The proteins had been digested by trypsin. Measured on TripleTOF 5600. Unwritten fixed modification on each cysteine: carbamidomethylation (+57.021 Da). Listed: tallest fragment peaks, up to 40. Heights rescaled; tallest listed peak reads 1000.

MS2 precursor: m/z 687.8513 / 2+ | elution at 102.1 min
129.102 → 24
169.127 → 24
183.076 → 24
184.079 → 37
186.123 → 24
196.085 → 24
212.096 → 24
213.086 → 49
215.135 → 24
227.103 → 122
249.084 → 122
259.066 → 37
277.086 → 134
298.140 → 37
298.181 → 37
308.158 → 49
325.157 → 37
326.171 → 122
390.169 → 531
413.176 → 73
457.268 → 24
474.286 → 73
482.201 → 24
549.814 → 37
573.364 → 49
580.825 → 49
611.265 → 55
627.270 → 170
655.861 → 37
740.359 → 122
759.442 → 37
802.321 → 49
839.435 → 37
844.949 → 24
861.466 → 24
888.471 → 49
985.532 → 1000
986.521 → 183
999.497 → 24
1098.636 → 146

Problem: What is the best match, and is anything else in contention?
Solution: M(+15.99)ELPEWVDIVK
Confidence: 99%

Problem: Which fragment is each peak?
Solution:
* 985.532 = y8
* 390.169 = b3
* 1098.636 = y9
* 277.086 = b2
* 227.103 = internal-PE
* 326.171 = b3-CH4SO
* 740.359 = internal-PEWVDI
* 474.286 = y4
* 213.086 = b2-CH4SO
* 573.364 = y5
* 888.471 = y7
* 549.814 = y9²⁺
* 759.442 = y6
* 129.102 = y1-H2O
* 457.268 = y4-NH3

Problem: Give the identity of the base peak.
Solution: The peak at m/z 985.532 is assigned to y8, which represents the last 8 residues (PEWVDIVK), charge 1+.